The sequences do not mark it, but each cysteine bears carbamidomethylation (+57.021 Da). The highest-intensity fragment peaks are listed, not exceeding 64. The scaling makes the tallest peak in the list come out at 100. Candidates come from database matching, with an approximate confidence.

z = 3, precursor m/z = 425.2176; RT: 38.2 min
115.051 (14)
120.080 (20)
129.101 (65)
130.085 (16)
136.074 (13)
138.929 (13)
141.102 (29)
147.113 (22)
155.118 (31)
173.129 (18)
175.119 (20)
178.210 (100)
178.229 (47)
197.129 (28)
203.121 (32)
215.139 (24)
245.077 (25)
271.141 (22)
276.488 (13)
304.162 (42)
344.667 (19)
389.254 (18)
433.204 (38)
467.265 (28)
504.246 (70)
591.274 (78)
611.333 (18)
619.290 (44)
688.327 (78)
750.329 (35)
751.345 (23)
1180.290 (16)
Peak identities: y1 175.12 | y2 304.16 | y3 433.20 | y4 504.25 | y5 591.27 | y6 688.33 | y6²⁺ 344.67 | b3-H2O 467.27 | a2 215.14
Likeliest peptide: ELK[GG]TPSAEER [confident]
Modifications: a diglycine remnant of ubiquitin on K3
Theoretical neutral mass: 1272.6310 Da
Precursor error: -0.0 ppm
Intensity explained: 37%
Bond coverage: 6 of 9
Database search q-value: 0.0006
Species: Homo sapiens
Precursor neutral mass: 1272.631 Da
Stretches of unproven order: E1-T4

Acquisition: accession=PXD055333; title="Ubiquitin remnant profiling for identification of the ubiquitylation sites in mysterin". The biological material was derived from Homo sapiens. Sample conditions: strain: HEK293T; material: cells; genotype: mysterin wild type overexpression; extract: K-ε-GG ubiquitin remnant peptide enrichment. Protease: trypsin. Fragmentation was carried out by HCD, with Orbitrap Fusion Lumos as the instrument.